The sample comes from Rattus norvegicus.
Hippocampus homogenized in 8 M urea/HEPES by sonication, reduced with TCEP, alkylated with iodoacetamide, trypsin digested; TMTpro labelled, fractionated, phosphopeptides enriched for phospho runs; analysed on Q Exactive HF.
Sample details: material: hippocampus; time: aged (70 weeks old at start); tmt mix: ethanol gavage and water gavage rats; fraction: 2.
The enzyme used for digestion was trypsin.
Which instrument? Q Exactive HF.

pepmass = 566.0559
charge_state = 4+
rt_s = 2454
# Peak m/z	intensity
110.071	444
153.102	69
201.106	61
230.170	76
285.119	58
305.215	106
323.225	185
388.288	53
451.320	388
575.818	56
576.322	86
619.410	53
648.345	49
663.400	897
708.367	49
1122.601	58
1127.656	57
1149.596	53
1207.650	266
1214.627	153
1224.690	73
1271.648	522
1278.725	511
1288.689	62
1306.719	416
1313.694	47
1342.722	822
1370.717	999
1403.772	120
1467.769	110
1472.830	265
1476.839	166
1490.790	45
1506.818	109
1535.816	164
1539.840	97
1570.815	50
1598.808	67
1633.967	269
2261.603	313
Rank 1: (tmtpro)-M(ox)SHLGRPDGVPMPDK(tmtpro) (prob. 0.55); else (tmtpro)-MSHLGRP(ox)DGVPMPDK(tmtpro) (prob. 0.05)
The peaks do not settle the modification site.
Measured neutral mass: 2260.194 Da
Assigned peaks, taking the likeliest candidate:
- 110.071: immonium H
- 305.215: intact tag
- 451.320: y1
- 648.345: a3
- 663.400: y3
- 1207.650: b9-CH4SO
- 1214.627: b8
- 1271.648: b9
- 1306.719: b10-CH4SO
- 1342.722: a10
- 1370.717: b10
- 1403.772: b11-CH4SO
- 1467.769: b11
- 1570.815: a12
- 1598.808: b12